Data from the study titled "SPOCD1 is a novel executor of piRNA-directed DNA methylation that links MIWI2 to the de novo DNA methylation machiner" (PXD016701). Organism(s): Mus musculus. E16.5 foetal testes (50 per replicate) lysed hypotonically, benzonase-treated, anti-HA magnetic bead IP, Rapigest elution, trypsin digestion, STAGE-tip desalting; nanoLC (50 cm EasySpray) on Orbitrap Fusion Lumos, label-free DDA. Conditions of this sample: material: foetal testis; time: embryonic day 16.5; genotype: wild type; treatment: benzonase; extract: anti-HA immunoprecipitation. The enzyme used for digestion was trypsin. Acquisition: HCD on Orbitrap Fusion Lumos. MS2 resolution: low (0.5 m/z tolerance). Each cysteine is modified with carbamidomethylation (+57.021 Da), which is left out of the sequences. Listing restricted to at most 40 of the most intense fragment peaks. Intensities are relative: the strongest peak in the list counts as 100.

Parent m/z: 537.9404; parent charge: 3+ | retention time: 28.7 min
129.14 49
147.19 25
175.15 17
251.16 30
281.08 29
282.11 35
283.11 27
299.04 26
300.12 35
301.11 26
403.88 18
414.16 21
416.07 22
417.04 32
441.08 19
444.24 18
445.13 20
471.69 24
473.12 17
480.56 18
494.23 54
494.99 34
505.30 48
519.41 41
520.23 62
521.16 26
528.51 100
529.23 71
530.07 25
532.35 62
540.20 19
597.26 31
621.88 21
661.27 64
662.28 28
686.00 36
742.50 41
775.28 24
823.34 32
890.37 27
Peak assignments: 147.19 y1 | 621.88 y11++ | 686.00 y12++ | 742.50 y13++ | 540.20 b5 | 129.14 y1-H2O | 403.88 y7++ or b7++ | 532.35 p-H2O+++
Matches:
- KIQVAHEDSGREDK, probability 0.90
Modifications: none
Theoretical neutral mass: 1610.8012 Da
Precursor error: -1.2 ppm
Matched intensity: 20%
Cleavages seen: 5 of 13
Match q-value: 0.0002